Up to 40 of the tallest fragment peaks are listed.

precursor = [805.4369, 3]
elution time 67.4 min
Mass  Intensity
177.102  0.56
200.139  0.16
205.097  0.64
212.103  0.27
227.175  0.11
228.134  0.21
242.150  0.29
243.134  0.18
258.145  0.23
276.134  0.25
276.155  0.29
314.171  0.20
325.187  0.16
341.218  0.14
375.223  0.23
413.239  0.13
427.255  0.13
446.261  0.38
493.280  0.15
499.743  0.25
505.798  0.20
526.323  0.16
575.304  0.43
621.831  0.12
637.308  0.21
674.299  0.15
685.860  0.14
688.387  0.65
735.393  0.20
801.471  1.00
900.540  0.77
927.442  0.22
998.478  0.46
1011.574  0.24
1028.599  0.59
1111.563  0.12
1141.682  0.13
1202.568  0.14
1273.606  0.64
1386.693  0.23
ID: GFAPNLKTDEEAIQVILEAVEK 0.99
Modified residues: none; Molecular formula: C108H176N26O36; Cleavages seen: 12 of 21; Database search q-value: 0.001; Organism: Acetivibrio thermocellus
What each peak is: 177.102: a2, 200.139: int. NL-CO, 205.097: b2, 212.103: int. PN, 227.175: int. IL, 228.134: int. NL, 242.150: int. IQ, 243.134: int. LE, 258.145: y2-H2O, 276.134: b3, 276.155: y2, 314.171: int. EAI, 325.187: int. PNL, 341.218: int. IQV, 375.223: y3, 413.239: int. LEAV, 427.255: int. ILEA, 446.261: y4, 505.798: y9-H2O++, 575.304: y5, 637.308: b12++, 688.387: y6, 801.471: y7, 900.540: y8, 1011.574: y9-NH3, 1028.599: y9, 1141.682: y10, 1202.568: b11, 1273.606: b12, 1386.693: b13

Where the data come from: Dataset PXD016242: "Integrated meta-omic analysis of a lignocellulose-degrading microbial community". A cellulose-degrading, methane-producing microbial consortium (SEM1b) enriched from a biogas reactor was grown on spruce cellulose and sampled over its life cycle at eight time points in triplicate flasks. Metaproteomics, with metatranscriptomics and metabolomics, was used to estimate absolute protein and RNA levels and protein-to-RNA ratios per population over time. Recorded for this sample: organism: SEM1b microbial consortium (Ruminiclostridium thermocellum, Coprothermobacter proteolyticus, Methanothermobacter thermautotrophicus and others); material: cells from culture; medium: spruce cellulose medium; time: 23 h. enzyme=trypsin. The measurements used Q Exactive as the mass spectrometer and HCD for fragmentation.